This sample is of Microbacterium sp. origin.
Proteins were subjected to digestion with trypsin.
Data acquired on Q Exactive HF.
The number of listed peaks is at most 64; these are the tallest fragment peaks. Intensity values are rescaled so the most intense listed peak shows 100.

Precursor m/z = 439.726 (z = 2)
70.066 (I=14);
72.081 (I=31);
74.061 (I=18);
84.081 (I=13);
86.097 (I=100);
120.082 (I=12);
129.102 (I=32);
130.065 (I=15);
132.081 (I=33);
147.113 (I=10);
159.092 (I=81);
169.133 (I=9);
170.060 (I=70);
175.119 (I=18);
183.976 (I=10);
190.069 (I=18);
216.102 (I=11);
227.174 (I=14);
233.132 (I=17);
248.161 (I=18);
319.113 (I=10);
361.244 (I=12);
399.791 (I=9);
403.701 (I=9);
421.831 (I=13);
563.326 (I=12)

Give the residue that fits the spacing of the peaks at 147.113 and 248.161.
Measured gap 101.048 versus residue mass 101.048: a match to threonine (T).

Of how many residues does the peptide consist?
It contains 7 residues.

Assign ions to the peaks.
y1 +K at 147.113; y2 +T at 248.161; y3 +L at 361.244; y5 +AM at 563.326; y1-H2O at 129.102; imm. T at 74.061; imm. K-NH3 at 84.081; imm. L/I at 86.097; imm. W at 159.092

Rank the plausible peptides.
WEAMLTK - highly likely